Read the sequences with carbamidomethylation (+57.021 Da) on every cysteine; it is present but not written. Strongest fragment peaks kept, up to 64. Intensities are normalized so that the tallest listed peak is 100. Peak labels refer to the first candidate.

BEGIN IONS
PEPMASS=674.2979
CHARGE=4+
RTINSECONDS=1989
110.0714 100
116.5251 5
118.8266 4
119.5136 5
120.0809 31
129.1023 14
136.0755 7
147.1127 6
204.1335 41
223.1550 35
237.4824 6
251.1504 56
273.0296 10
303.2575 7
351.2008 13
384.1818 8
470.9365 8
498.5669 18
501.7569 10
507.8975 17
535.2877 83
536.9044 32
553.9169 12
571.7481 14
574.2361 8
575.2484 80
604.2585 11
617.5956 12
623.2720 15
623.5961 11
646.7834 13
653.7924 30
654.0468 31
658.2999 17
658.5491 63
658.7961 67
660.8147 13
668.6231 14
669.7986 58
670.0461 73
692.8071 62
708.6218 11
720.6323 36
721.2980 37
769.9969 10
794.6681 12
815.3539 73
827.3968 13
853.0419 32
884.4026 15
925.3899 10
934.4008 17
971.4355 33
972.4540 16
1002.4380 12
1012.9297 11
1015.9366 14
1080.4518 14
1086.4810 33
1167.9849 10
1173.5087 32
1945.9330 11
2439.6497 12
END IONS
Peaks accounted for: y1 = 147.1127, y2 = 204.1335, y3 = 351.2008, y5 = 535.2877, y7 = 827.3968, y8 = 884.4026, y9 = 971.4355, y10 = 1086.4810, y11 = 1173.5087, y21(3+) = 815.3539, y22(3+) = 853.0419, b2 = 251.1504, b9(2+) = 571.7481, b11(2+) = 692.8071, b12(3+) = 507.8975, b13(3+) = 536.9044, b14(3+) = 575.2484, b15(3+) = 604.2585, b16(2+) = 934.4008, b16(3+) = 623.2720, b17(2+) = 1015.9366, b18(2+) = 1080.4518, b18(3+) = 720.6323, y1-H2O = 129.1023, y12-H2O(2+) = 646.7834, b16-H2O(2+) = 925.3899, a2 = 223.1550, p-CH4SO(4+) = 658.2999, p-H2O(4+) = 669.7986, p-NH3(4+) = 670.0461, imm H = 110.0714, imm F = 120.0809, imm Y = 136.0755
Assignment: HLSNREEM[+15.9949]ELEHSDSGYEPSFGK 99%
Modified residues: oxidation on M8 | Elemental formula: C113H168N32O43S | Calculated monoisotopic mass: 2693.1664 Da | Share of listed intensity explained: 69% | Taxon: Homo sapiens | Measured neutral mass: 2693.162 Da

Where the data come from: Organism: Homo sapiens. Digestion enzyme: trypsin. Fragmented by HCD.